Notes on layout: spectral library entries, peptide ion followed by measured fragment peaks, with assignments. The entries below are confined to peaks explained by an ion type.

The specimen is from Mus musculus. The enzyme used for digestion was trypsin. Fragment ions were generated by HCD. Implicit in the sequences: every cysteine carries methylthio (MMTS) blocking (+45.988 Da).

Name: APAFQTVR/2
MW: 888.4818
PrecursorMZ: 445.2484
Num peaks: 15
70.066 100 immonium P
72.081 49 immonium V
74.061 12 immonium T
84.045 19 immonium Q-NH3
101.071 13 immonium Q
120.081 22 immonium F
141.102 59 a2
169.097 55 b2
175.119 24 y1
240.134 29 b3
375.235 11 y3
409.730 73 y7++
503.295 24 y4
650.364 27 y5
721.399 38 y6
Confidence: 99%

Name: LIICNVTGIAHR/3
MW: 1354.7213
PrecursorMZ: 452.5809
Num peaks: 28
175.119 31 y1
199.180 93 a2
201.123 4 internal-VT
209.103 4 internal-AH
227.175 33 b2
235.093 23 internal-IC-CO
263.088 12 internal-IC
264.047 19 internal-CN
312.179 9 y2
322.187 7 internal-IAH
327.688 5 y6++
363.114 7 internal-CNV
377.131 25 internal-ICN
383.215 23 y3
476.199 4 internal-ICNV
496.300 8 y4
499.736 4 y9-H2O++
500.231 5 y9-NH3++
508.742 16 y9++
553.320 62 y5
565.281 9 y10++
637.342 3 y6-NH3
654.367 100 y6
753.435 22 y7
850.452 5 y8-NH3
867.480 32 y8
999.448 6 y9-NH3
1016.477 32 y9
Confidence: 99%

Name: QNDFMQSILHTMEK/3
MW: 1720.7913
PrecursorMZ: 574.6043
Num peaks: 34
147.113 25 y1
226.082 42 b2-NH3
235.108 19 internal-DF-CO
260.106 24 internal-MQ
263.103 13 internal-DF
276.155 13 y2
323.155 18 y5++
341.109 62 b3-NH3
379.696 15 y6++
407.197 17 y3
479.755 42 y8++
487.194 24 b4-H2O
488.175 30 b4-NH3
505.204 12 b4
508.244 47 y4
534.779 46 y9-H2O++
535.272 87 y9-NH3++
543.784 30 y9++
568.601 57 prec-H2O+++
568.935 88 prec-H2O+++ iso1
609.304 71 y10++
618.233 19 b5-H2O
627.292 17 y5-H2O
645.302 93 y5
682.838 18 y11++
740.354 27 y12++
746.293 15 b6-H2O
758.386 100 y6
833.323 26 b7-H2O
871.470 36 y7
940.491 12 y8-H2O
958.502 94 y8
1069.542 18 y9-NH3
1086.559 24 y9
Confidence: 99%

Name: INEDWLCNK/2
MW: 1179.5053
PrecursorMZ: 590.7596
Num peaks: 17
84.045 7 immonium E-H2O
84.081 8 immonium K-NH3
86.097 100 immonium L/I
87.056 6 immonium N
102.055 7 immonium E
129.102 16 y1-H2O
130.086 8 y1-NH3
147.113 15 y1
159.091 5 immonium W
228.134 5 b2
359.119 4 internal-NED
410.153 8 y3
523.234 5 y4
709.315 6 y5
824.341 4 y6
953.385 5 y7
1067.425 6 y8
Confidence: 99%